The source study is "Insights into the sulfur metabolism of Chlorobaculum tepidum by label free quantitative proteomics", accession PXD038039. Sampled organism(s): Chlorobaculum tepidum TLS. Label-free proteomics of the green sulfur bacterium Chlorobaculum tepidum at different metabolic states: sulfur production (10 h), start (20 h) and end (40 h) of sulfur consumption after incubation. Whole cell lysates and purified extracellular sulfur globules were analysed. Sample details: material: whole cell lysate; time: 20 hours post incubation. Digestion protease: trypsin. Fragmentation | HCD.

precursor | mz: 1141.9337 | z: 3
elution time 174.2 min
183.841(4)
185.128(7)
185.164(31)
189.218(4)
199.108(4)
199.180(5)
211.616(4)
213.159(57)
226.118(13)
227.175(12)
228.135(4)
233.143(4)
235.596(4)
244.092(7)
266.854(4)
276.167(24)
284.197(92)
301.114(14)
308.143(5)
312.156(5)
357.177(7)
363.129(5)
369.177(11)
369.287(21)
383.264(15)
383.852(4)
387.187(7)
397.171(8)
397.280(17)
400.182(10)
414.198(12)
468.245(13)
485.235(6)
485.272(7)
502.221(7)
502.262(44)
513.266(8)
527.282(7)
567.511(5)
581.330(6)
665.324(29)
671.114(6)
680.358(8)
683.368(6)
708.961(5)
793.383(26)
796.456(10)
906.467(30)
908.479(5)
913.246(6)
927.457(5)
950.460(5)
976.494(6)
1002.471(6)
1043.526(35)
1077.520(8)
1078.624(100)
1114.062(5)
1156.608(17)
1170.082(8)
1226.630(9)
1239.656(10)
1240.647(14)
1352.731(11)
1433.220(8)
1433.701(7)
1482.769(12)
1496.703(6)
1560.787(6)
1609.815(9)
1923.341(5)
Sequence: IVAIVGNEIILASDVNEQELM[+15.9949]LHLQYPETR 90%
Chemical formula: C151H247N39O49S
Theoretical neutral mass: 3422.7756 Da
Intensity explained: 58%
Bond coverage: 11 of 29
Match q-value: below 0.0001
Taxon: Chlorobaculum tepidum
Precursor neutral mass: 3422.779 Da
Fragment annotation:
| m/z | ion |
|---|---|
| 276.167 | y2 |
| 502.262 | y4 |
| 665.324 | y5 |
| 793.383 | y6 |
| 906.467 | y7 |
| 1043.526 | y8 |
| 1156.608 | y9 |
| 213.159 | b2 |
| 284.197 | b3 |
| 397.280 | b4 |
| 796.456 | b8 |
| 485.235 | y4-NH3 |
| 513.266 | y8-H2O++ |
| 1352.731 | y11-CH4SO |
| 185.164 | a2 |
| 369.287 | a4 |
| 185.128 | internal-AI |
| 199.180 | internal-II-CO |
| 227.175 | internal-II |
| 244.092 | internal-NE |
| 301.114 | internal-GNE |
| 357.177 | internal-NEI |
| 383.264 | internal-VAIV |
| 387.187 | internal-LASD |
| 400.182 | internal-VGNE |
| 414.198 | internal-GNEI |